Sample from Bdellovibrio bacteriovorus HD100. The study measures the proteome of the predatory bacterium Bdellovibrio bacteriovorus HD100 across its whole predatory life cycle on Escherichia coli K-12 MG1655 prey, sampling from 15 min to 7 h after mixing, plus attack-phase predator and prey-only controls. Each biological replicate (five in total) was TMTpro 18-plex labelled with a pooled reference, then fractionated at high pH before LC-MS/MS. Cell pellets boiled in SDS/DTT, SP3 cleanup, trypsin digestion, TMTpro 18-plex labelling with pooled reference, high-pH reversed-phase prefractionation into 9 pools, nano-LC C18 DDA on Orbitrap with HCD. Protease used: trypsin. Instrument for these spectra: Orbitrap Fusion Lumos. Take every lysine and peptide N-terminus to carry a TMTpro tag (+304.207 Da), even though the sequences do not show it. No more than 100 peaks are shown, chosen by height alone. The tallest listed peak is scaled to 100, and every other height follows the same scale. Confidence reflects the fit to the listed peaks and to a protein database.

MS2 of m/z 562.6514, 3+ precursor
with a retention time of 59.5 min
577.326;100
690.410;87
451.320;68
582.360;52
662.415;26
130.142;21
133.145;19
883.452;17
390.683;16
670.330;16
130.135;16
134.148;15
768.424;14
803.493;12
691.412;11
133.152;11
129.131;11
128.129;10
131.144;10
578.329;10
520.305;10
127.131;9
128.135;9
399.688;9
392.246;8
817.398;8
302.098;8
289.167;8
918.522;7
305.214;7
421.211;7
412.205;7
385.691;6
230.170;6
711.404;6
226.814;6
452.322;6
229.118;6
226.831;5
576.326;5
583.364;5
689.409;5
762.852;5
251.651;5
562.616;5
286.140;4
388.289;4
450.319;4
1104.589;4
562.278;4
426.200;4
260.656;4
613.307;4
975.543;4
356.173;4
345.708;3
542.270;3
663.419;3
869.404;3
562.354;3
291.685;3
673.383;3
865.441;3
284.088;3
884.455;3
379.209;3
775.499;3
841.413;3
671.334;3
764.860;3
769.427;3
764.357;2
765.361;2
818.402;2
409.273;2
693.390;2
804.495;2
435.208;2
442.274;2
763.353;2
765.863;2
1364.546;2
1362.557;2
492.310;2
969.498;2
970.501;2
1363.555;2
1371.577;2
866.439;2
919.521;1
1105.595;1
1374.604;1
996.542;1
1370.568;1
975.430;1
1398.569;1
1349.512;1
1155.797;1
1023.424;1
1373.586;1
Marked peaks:
y1 +K 451.320
y2 +M 582.360
y2²⁺ 291.685
y3 +E 711.404
y4 +G 768.424
y5 +D 883.452
y6 +I 996.542
b1 +S 392.246
b2 +Q 520.305
b3 +G 577.326
b4 +L 690.410
b5 +I 803.493
b6 +D 918.522
b7 +G 975.543
b8 +E 1104.589
y3-H2O 693.390
y5-H2O 865.441
b4-NH3 673.383
a2 492.310
a4 662.415
a5 775.499
internal-ID 229.118
internal-DGE-H2O 284.088
internal-IDG 286.140
internal-DGE 302.098
intact tag 305.214
tag reporter 127.131
tag reporter 128.129
tag reporter 128.135
tag reporter 129.131
tag reporter 130.135
tag reporter 130.142
tag reporter 131.144
tag reporter 133.145
tag reporter 133.152
tag reporter 134.148
y1 13C 452.322
b3 13C 578.329
y2 13C 583.364
a4 13C 663.419
b4 13C 691.412
y4 13C 769.427
b5 13C 804.495
y5-H2O 13C 866.439
y5 13C 884.455
b6 13C 919.521
b8 13C 1105.595
Proposed peptide: SQGLIDGEMK [99%]
Mods: only the fixed ones
Elemental formula: C60[13C]14H126N14[15N]4O23S
Calculated mass: 1684.9315 Da
Explained intensity: 76%
From protein: Peptidyl-dipeptidase (dcp, Q6MII6)